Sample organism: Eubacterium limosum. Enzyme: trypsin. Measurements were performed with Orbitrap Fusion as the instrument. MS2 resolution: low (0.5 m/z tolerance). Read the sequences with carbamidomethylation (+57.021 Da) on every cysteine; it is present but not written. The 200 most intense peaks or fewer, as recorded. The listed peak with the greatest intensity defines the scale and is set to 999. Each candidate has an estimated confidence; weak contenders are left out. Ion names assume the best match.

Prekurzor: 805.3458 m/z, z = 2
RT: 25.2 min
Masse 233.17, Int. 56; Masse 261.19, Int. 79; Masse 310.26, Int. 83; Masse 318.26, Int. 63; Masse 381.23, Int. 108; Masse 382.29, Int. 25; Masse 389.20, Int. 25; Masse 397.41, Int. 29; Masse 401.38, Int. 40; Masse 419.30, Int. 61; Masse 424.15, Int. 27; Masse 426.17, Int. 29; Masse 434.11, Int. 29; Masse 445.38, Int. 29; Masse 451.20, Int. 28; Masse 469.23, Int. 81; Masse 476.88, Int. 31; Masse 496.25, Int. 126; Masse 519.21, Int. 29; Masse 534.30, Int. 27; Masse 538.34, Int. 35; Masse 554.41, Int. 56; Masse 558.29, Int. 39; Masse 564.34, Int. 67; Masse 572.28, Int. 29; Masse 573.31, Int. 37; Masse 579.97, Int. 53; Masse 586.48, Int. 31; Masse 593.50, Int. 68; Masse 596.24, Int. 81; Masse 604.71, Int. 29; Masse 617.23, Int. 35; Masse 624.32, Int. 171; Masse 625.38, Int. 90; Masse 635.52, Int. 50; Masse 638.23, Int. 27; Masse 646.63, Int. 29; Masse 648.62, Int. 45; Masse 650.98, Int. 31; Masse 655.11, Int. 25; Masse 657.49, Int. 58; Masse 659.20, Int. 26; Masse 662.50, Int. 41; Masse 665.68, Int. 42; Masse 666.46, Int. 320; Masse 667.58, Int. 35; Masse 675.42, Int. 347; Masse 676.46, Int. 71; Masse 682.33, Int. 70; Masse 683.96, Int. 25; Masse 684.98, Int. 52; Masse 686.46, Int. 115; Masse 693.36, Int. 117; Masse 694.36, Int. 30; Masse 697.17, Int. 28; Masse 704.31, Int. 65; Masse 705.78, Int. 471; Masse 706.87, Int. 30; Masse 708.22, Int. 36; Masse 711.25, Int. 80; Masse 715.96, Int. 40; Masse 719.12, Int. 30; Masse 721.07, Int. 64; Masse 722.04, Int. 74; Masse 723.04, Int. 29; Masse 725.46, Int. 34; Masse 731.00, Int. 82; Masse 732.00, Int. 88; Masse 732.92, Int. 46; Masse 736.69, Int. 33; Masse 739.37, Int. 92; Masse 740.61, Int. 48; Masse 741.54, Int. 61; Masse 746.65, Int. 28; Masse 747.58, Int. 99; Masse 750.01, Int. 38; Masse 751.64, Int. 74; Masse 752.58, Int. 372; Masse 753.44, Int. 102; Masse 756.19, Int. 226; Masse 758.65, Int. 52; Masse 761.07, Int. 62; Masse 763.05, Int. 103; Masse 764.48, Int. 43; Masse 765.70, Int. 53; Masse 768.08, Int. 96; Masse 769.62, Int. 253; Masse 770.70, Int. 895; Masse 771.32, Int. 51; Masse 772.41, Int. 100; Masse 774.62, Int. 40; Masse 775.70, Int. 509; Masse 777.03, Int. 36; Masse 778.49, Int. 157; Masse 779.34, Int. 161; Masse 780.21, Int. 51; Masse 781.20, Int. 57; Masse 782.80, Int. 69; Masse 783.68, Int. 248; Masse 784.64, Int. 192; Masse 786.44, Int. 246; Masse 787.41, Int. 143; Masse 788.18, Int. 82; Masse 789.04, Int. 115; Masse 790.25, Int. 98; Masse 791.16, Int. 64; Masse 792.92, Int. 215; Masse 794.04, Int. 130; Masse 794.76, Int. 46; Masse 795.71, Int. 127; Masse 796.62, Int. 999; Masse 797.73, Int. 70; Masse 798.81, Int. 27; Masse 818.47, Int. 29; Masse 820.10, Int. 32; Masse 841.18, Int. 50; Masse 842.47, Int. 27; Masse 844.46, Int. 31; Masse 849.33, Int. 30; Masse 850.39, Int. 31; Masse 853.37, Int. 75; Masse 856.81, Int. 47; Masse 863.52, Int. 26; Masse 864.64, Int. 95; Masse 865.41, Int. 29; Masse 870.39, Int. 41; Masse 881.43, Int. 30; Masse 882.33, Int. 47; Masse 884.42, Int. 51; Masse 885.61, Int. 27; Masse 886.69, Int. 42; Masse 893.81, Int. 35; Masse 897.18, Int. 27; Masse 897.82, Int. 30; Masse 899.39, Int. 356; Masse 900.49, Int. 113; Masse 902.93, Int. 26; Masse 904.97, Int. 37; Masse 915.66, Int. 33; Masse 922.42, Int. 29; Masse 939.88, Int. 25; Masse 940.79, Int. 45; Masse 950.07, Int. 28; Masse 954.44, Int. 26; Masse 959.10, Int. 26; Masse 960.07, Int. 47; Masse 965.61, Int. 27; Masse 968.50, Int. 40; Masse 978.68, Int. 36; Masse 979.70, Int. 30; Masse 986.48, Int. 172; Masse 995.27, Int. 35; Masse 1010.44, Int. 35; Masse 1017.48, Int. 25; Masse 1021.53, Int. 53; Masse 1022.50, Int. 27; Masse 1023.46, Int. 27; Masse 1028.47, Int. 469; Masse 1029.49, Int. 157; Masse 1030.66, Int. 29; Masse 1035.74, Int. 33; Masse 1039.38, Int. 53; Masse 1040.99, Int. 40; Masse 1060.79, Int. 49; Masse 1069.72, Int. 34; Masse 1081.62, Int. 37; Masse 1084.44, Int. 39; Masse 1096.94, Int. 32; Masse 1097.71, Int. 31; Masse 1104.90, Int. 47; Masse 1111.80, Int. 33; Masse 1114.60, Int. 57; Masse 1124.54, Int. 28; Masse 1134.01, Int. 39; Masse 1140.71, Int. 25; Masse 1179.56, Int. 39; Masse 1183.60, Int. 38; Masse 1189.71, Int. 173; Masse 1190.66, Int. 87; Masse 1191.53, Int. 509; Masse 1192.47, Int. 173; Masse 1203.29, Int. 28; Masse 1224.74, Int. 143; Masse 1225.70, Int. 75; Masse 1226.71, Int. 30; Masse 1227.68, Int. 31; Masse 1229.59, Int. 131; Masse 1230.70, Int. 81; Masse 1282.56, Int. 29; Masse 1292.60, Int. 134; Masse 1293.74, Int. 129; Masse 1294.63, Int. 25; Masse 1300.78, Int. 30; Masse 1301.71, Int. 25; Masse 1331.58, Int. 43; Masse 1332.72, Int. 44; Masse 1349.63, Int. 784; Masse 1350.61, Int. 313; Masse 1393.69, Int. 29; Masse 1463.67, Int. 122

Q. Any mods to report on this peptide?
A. None to report.

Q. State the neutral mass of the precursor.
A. 1608.677 Da, i.e. (m/z − 1.00728) × 2.

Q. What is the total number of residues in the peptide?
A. 14 amino acid residues.

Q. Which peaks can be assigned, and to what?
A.
y(2) +YK: 310.26
y(3) +A: 381.23
y(4) +D: 496.25
y(6) +GA: 624.32
y(7) +D: 739.37
y(8) +C: 899.39
y(9) +E: 1028.47
y(10) +Y: 1191.53
y(10)++: 596.24
y(11) +T: 1292.60
y(12) +G: 1349.63
y(12)++: 675.42
y(13)++ +I: 732.00
b(2) +FI: 261.19
b(3) +G: 318.26
b(4) +T: 419.30
b(6) +YE: 711.25
b(8) +CD: 986.48
b(10) +GA: 1114.60
b(11) +D: 1229.59
b(13) +AY: 1463.67
y(8)-H2O: 881.43
y(9)-H2O: 1010.44
y(12)-H2O: 1331.58
y(12)-H2O++: 666.46
b(5)-H2O: 564.34
b(6)-H2O: 693.36
b(7)-H2O: 853.37
b(12)-H2O: 1282.56
precursor-H2O++: 796.62
y(3) 13C: 382.29
y(6) 13C: 625.38
b(6)-H2O 13C: 694.36
y(8) 13C: 900.49
y(9) 13C: 1029.49
y(10) 13C: 1192.47
b(11) 13C: 1230.70
y(11) 13C: 1293.74
y(12)-H2O 13C: 1332.72
y(12) 13C: 1350.61

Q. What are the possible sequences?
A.
* FIGTYECDGADAYK, probability 0.99

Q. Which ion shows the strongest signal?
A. It is precursor-H2O++ at m/z 796.62: the whole peptide after loss of water.

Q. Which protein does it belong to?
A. Probable nitronate monooxygenase (PTZ04_01720, A0ABT5ULS8), residues 238 to 251; the same sequence is also encoded elsewhere (other genes: 1).

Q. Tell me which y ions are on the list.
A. y2, y3, y4, y6, y7, y8, y9, y10, y11, y12 and y13.

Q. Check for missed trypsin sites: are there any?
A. No site was missed.